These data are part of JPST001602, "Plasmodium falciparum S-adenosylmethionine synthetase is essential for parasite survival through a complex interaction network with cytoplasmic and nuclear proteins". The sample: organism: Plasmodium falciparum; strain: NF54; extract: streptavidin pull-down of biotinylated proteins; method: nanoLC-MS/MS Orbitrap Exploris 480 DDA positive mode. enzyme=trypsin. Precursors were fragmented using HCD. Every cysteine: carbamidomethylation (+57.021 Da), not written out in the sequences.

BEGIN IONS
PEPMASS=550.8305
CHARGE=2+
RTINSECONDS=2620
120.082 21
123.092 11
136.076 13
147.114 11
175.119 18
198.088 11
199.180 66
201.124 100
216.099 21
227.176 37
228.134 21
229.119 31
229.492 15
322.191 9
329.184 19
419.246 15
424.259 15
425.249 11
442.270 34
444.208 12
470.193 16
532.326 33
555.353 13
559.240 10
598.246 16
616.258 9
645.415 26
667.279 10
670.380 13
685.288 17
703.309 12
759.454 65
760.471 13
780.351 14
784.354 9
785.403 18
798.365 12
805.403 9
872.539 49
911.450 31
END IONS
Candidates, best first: {"DIINLIMLR": "99%"}
Formula: C49H89N13O13S; Precursor error: +3.7 ppm; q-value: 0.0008
Peak identities: {"a2": 201.124, "y6": 759.454, "y7": 872.539, "y4": 532.326, "b2": 229.119, "y5": 645.415, "y1": 175.119, "y3": 419.246}